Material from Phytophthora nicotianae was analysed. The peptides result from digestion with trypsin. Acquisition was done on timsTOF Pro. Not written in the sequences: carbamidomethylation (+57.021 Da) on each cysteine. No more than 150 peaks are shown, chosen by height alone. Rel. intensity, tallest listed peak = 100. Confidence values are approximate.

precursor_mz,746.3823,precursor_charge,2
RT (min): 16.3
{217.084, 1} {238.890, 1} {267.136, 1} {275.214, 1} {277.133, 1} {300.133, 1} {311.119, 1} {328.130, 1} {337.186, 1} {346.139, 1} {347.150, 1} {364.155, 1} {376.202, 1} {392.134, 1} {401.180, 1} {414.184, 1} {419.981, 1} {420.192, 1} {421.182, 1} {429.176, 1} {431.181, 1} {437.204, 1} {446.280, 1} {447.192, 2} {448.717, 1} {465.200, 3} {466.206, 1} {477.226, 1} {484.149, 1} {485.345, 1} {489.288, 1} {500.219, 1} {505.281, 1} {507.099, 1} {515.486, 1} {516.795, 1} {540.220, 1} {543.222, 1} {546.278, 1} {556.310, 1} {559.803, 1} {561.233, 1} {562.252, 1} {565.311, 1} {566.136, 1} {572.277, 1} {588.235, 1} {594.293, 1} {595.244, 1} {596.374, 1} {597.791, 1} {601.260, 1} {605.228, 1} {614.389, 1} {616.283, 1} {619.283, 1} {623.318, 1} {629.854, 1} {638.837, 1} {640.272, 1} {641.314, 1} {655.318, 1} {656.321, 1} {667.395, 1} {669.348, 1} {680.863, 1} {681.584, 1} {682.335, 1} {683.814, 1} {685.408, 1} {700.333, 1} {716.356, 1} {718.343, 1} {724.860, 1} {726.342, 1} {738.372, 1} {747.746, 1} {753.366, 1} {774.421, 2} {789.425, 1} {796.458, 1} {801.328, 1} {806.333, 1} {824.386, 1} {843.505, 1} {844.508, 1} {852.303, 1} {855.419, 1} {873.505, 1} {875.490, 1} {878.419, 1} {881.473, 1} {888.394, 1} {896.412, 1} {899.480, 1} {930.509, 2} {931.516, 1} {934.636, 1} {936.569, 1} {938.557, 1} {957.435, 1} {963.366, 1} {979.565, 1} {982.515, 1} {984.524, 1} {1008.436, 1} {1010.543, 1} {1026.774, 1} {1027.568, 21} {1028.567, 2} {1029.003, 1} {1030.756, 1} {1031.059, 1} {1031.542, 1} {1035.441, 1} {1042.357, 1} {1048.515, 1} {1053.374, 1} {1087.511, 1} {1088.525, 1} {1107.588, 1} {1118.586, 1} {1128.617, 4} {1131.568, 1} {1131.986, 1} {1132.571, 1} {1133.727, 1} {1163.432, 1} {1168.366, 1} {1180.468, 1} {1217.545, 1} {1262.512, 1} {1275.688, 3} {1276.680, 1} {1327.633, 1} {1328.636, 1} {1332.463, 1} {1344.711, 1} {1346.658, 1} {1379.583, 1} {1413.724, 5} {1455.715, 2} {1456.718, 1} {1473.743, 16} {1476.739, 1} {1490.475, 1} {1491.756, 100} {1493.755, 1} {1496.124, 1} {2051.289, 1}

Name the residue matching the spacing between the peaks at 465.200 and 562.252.
With a residue mass of 97.053, proline (P) matches the gap of 97.052.

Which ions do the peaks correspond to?
275.21 y2+, 485.35 y4+, 614.39 y5+, 774.42 y6+, 873.51 y7+, 930.51 y8+, 1027.57 y9+, 1128.62 y10+, 1275.69 y11+, 217.08 b2+, 364.16 b3+, 465.20 b4+, 562.25 b5+, 619.28 b6+, 718.34 b7+, 1217.55 b11+, 596.37 y5-H2O+, 1010.54 y9-NH3+, 505.28 y9-H2O++, 1344.71 y12-H2O+, 346.14 b3-H2O+, 447.19 b4-H2O+, 601.26 b6-H2O+, 700.33 b7-H2O+, 1327.63 b12-H2O+, 437.20 a4+, 1491.76 p+, 414.18 internal PGVC, 500.22 internal CEPI, 543.22 internal PGVCE, 466.21 b4+ isotope, 931.52 y8+ isotope, 1028.57 y9+ isotope, 1328.64 b12-H2O+ isotope

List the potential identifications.
ESFTPGVCEPIKK
P(correct): 0.99
Not ruled out: -

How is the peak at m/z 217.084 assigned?
That peak, m/z 217.084, is b2+: the first 2 residues (ES), charge 1+.